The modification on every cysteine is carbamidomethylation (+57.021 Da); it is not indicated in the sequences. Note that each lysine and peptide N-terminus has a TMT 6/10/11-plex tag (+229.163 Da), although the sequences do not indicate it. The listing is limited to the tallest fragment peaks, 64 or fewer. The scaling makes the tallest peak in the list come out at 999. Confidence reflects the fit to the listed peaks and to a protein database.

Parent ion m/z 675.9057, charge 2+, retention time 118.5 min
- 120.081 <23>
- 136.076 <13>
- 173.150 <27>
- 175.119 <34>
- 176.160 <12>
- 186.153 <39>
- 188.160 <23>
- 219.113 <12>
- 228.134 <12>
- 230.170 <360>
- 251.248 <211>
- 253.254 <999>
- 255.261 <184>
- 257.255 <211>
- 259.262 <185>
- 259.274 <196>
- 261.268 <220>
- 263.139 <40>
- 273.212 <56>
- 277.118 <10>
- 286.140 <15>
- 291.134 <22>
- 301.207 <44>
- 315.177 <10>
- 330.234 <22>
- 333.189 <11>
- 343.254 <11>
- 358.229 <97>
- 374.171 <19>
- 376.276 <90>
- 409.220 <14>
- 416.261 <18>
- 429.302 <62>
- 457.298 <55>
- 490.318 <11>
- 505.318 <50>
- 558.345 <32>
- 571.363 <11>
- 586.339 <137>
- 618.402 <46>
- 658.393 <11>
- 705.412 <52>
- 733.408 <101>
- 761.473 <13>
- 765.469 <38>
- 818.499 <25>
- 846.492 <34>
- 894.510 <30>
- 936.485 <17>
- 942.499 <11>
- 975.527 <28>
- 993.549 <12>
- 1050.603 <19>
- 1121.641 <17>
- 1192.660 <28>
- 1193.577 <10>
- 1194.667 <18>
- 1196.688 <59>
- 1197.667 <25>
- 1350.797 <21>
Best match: AGVEFLEK (almost certain)
Formula: C57[13C]8H105N11[15N]2O17
Mass error: +0.6 ppm
Matched intensity: 34%
Backbone bonds with an ion: 7 of 7
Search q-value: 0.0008
Source protein: 26S proteasome non-ATPase regulatory subunit 13 (MGAL_10B048711, A0A8B6FUG8)
Protein's organism: Mytilus galloprovincialis
Peak labels: {"imm. F": 120.081, "tag ion": 230.170, "a_1": 273.212, "internal GVE": 286.140, "b_1": 301.207, "a_2": 330.234, "b_2": 358.229, "y_1": 376.276, "a_3": 429.302, "b_3": 457.298, "y_2": 505.318, "a_4": 558.345, "b_4": 586.339, "y_3": 618.402, "a_5": 705.412, "b_5": 733.408, "y_4": 765.469, "a_6": 818.499, "b_6": 846.492, "y_5": 894.510, "b_7": 975.527, "y_7": 1050.603, "precursor": 1350.797}

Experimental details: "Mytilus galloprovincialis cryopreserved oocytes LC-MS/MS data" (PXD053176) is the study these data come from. Organism(s): Mytilus galloprovincialis. Recorded for this sample: material: oocytes; multiplexed conditions: seawater control, DMSO 1.5 M, ethylene glycol 1.5 M, each cryoprotectant with flash freezing or monitored slow freezing; fraction: 4. Protein cleavage by trypsin. The peptides were measured on LTQ Orbitrap Elite.